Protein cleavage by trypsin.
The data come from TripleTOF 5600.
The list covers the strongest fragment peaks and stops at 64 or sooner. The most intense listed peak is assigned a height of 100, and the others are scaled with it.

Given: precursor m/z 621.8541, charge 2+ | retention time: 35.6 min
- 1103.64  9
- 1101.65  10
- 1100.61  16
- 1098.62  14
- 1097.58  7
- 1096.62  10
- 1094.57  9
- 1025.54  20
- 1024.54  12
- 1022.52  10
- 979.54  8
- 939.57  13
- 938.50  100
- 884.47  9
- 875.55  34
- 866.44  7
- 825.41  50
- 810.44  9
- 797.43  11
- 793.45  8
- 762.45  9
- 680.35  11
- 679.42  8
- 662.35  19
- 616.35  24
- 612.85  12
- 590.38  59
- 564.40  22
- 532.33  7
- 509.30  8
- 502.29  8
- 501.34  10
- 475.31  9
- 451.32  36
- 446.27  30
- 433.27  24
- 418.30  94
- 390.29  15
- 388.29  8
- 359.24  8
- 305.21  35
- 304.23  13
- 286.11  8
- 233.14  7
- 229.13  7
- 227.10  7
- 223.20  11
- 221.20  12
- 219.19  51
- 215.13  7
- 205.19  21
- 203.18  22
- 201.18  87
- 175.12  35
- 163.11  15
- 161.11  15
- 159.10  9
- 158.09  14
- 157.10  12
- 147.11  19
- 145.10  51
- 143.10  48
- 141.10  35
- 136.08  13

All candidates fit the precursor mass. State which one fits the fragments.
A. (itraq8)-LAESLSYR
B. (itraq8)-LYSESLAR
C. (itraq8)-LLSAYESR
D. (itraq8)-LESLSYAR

B, that is, (itraq8)-LYSESLAR. b and y ions matched in the spectrum: 3 for A, 8 for B, 3 for C and 3 for D.

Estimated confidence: near certain, 99%
Marked peaks: 136.08 (imm. Y), 175.12 (y(1)), 229.13 (y(2)-NH3), 305.21 (tag ion), 359.24 (y(3)), 418.30 (b(1)), 446.27 (y(4)), 612.85 (parent-H2O(2+)), 662.35 (y(6)), 797.43 (b(4)), 825.41 (y(7)), 884.47 (b(5)), 979.54 (b(6)-H2O)